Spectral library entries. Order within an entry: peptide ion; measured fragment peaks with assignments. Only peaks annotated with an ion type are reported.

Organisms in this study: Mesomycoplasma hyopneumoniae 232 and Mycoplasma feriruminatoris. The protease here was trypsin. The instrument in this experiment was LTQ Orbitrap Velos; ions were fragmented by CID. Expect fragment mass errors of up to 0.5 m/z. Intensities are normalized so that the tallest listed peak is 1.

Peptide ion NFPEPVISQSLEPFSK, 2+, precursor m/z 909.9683
> 478.2 0.297 "y4"
> 479.2 0.039 "y4 13C"
> 607.4 0.078 "y5"
> 666.5 0.512 "y12²⁺"
> 720.4 0.038 "y6"
> 779.3 1.000 "b7-H2O or y14²⁺"
> 797.3 0.055 "b7"
> 798.4 0.031 "b7 13C"
> 807.4 0.110 "y7"
> 853.1 0.201 "y15²⁺"
> 935.4 0.044 "y8"
> 1022.5 0.371 "y9"
> 1023.6 0.141 "y9 13C"
> 1135.5 0.220 "y10"
> 1136.6 0.101 "y10 13C"
> 1234.7 0.036 "y11"
> 1324.7 0.054 "b12-NH3"
> 1331.7 0.566 "y12"
> 1332.7 0.233 "y12 13C"
> 1341.7 0.077 "b12"
> 1342.7 0.049 "b12 13C"
> 1557.8 0.196 "y14"
> 1558.9 0.132 "y14 13C"
Confidence: 99%

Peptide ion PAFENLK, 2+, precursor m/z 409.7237
> 129.2 0.055 "y1-H2O"
> 141.2 0.170 "a2"
> 147.1 0.043 "y1"
> 169.1 0.207 "b2"
> 260.2 0.051 "y2"
> 374.2 0.135 "y3"
> 445.3 0.051 "b4"
> 503.4 0.146 "y4"
> 541.3 0.055 "b5-H2O"
> 559.4 0.049 "b5"
> 633.4 0.051 "y5-NH3"
> 650.4 1.000 "y5"
> 651.4 0.343 "y5 13C"
> 672.5 0.061 "b6"
> 721.4 0.578 "y6"
> 722.4 0.256 "y6 13C"
Confidence: 99%

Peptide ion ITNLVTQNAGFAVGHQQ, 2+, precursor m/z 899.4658
> 329.2 0.108 "b3"
> 412.2 0.095 "y3"
> 414.3 0.068 "a4"
> 442.2 0.148 "b4"
> 469.2 0.522 "y4"
> 470.2 0.123 "y4 13C"
> 524.4 0.095 "b5-NH3"
> 541.3 0.191 "b5"
> 568.3 0.258 "y5"
> 569.3 0.077 "y5 13C"
> 624.5 0.070 "b6-H2O"
> 639.4 0.423 "y6"
> 640.4 0.144 "y6 13C"
> 752.4 0.053 "b7-H2O"
> 753.5 0.054 "b7-NH3"
> 769.5 0.055 "y7-NH3"
> 770.5 0.115 "b7"
> 786.4 0.214 "y7"
> 787.5 0.086 "y7 13C"
> 826.6 0.131 "b16²⁺"
> 843.5 0.763 "y8"
> 844.5 0.255 "y8 13C"
> 867.5 0.113 "b8-NH3"
> 868.6 0.061 "b8-NH3 13C"
> 914.5 0.199 "y9"
> 915.5 0.102 "y9 13C"
> 937.6 0.059 "b9-H2O"
> 938.6 0.123 "b9-NH3"
> 955.6 0.173 "b9"
> 956.6 0.091 "b9 13C"
> 995.6 0.059 "b10-NH3"
> 1012.6 0.063 "b10"
> 1028.5 0.527 "y10"
> 1029.6 0.268 "y10 13C"
> 1139.6 0.182 "y11-NH3"
> 1140.6 0.087 "y11-NH3 13C"
> 1142.6 0.088 "b11-NH3"
> 1156.6 0.167 "y11"
> 1157.7 0.080 "y11 13C"
> 1159.8 0.119 "b11"
> 1230.7 0.108 "b12"
> 1231.6 0.060 "b12 13C"
> 1240.7 0.111 "y12-NH3"
> 1257.6 1.000 "y12"
> 1258.6 0.551 "y12 13C"
> 1311.7 0.092 "b13-H2O"
> 1312.8 0.198 "b13-NH3"
> 1313.8 0.096 "b13-NH3 13C"
> 1329.8 0.297 "b13"
> 1330.9 0.219 "b13 13C"
> 1339.8 0.054 "y13-NH3"
> 1356.7 0.267 "y13"
> 1357.7 0.109 "y13 13C"
> 1469.8 0.057 "y14"
Confidence: 99%